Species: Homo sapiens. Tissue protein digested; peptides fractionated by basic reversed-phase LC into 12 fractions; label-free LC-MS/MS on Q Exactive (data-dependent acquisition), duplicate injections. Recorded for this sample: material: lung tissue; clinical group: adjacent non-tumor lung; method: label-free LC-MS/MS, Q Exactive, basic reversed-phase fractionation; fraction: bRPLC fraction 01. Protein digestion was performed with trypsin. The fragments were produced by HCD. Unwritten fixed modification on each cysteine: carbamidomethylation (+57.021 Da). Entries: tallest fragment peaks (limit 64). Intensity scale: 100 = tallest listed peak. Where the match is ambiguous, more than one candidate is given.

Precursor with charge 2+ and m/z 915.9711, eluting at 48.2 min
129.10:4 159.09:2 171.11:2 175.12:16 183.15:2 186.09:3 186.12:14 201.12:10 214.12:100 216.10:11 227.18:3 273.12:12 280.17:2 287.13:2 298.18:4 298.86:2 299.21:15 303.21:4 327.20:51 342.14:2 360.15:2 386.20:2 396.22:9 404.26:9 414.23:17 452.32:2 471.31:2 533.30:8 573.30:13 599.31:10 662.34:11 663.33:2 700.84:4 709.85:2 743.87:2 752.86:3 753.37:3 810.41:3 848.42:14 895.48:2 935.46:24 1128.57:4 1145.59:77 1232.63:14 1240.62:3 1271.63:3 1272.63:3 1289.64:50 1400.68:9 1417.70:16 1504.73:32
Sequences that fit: {"(+43.01)-GLLSQGSPLSWEETKR": "high, 99%"}
Mods: carbamylation on the N-terminus; Elemental formula: C79H127N23O27; Error: +0.3 ppm; Intensity explained: 94%; Protein match: Glutamate--cysteine ligase catalytic subunit (GCLC, P48506); Residues: 2-17; Protein's organism: Homo sapiens; Residues whose order the peaks leave open: G1-L2, P8-L9
Fragment matches: 159.09 = imm W; 175.12 = y1; 186.09 = QG internal; 186.12 = a2; 201.12 = LS internal; 214.12 = b2; 216.10 = SQ internal; 227.18 = LL internal; 273.12 = SQG internal; 280.17 = SPL-H2O internal; 298.18 = SPL internal; 299.21 = a3; 303.21 = y2; 327.20 = b3; 360.15 = SQGS internal; 386.20 = LSQG internal; 396.22 = b4-H2O; 404.26 = y3; 414.23 = b4; 533.30 = y4; 573.30 = y9²⁺; 599.31 = b6; 662.34 = y5; 700.84 = y12-NH3²⁺; 743.87 = y13-H2O²⁺; 848.42 = y6; 935.46 = y7; 1128.57 = y9-NH3; 1145.59 = y9; 1232.63 = y10; 1271.63 = y11-H2O; 1272.63 = y11-H2O iso1; 1289.64 = y11; 1400.68 = y12-NH3; 1417.70 = y12; 1504.73 = y13